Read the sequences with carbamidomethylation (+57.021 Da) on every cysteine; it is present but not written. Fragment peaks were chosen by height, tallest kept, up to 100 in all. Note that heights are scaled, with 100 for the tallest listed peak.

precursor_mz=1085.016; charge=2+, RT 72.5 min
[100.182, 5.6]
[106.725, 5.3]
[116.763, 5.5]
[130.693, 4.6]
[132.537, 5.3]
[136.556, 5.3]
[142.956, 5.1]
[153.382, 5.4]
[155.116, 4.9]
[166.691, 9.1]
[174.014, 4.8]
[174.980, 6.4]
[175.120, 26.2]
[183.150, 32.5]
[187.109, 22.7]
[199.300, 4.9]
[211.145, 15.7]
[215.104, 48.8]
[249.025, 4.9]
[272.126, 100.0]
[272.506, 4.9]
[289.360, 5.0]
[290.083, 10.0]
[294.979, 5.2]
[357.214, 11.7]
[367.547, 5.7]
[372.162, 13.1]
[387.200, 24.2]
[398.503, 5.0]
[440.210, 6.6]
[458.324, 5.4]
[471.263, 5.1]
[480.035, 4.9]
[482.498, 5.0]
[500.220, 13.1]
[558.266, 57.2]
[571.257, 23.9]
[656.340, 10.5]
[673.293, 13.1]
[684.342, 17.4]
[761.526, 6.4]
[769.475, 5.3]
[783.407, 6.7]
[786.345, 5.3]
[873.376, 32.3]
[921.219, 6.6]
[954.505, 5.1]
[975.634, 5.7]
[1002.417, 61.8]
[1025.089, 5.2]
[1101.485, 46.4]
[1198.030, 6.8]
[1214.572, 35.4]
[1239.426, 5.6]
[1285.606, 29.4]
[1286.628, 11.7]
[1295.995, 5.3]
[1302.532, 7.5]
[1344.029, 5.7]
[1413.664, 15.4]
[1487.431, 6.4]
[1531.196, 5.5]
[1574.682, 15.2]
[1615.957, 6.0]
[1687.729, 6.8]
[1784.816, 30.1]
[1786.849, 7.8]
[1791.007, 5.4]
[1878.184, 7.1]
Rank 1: DVGLPLCQ[Deamidated]ALVEAEDGNPDR
ID confidence: confident
Other candidates: -
Elemental formula: C90H145N25O35S; Calculated monoisotopic mass: 2168.0056 Da; Protein: Tetratricopeptide repeat protein 38 (TTC38, Q5R3I4); Residues the ladder does not order: D1-V2, P5-L6, C7-Q8, A13-E14, G16-N17, P18-D19
Peak labels: y1 (175.120), y3 (387.200), y5 (558.266), y6 (673.293), y8 (873.376), y9 (1002.417), y10 (1101.485), y11 (1214.572), y12 (1285.606), y14 (1574.682), y16 (1784.816), b2 (215.104), b3 (272.126), a2 (187.109), int. LP-CO (183.150), int. LP (211.145), int. CQ[Deamidated] (290.083), int. PLCQ[Deamidated] (500.220), int. PLCQ[Deamidated]A (571.257), int. PLCQ[Deamidated]AL (684.342)

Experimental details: Source species: Homo sapiens. Sample conditions: clinical group: histologically normal; time: adult; material: liver; extract: basic reversed-phase peptide fractionation; method: basic reversed-phase fractionation, LTQ Orbitrap Velos; fraction: 03. The digesting enzyme was trypsin. Acquired with HCD fragmentation.